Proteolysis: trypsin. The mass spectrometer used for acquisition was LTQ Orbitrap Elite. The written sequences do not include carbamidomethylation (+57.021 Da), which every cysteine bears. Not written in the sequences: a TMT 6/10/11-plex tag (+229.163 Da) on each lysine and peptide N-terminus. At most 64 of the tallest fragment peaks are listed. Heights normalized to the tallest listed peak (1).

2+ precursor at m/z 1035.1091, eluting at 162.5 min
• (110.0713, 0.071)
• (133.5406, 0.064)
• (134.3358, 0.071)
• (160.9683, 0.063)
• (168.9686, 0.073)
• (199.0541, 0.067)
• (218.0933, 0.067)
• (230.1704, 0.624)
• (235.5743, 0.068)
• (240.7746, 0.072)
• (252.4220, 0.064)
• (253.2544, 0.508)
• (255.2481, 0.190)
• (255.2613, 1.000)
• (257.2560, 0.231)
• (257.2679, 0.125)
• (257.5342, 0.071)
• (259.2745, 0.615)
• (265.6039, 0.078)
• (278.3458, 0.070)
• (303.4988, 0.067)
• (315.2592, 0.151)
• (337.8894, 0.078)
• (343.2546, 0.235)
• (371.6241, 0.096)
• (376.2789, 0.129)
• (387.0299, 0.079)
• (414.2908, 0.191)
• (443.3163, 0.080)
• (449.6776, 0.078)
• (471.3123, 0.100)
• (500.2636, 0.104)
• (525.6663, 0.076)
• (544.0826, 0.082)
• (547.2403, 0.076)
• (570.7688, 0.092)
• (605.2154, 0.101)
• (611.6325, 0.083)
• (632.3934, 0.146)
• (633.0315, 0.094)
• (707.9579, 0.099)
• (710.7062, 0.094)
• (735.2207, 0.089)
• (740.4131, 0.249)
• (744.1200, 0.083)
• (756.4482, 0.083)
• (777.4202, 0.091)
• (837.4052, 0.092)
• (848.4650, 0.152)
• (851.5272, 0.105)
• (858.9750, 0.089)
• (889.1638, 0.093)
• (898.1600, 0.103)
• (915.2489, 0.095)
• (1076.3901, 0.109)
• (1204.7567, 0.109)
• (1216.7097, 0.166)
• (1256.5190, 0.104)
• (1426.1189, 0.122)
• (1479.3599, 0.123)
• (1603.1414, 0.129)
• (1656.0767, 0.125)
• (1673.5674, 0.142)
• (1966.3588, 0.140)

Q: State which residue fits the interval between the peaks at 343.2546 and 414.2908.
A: gap=71.0362; residue=alanine (A); residue mass=71.0371

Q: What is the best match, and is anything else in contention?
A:
1. LAGPGDIAIALTDAQGK: 99%

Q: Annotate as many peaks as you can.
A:
230.1704	intact tag
315.2592	a1+
343.2546	b1+
376.2789	y1+
414.2908	b2+
443.3163	a3+
471.3123	b3+
632.3934	y4+
740.4131	b6+
848.4650	y6+
1216.7097	y10+

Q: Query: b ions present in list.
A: b1, b2, b3 and b6.

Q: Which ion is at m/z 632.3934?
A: The ion y4+ accounts for m/z 632.3934: the last 4 residues (AQGK), charge 1+.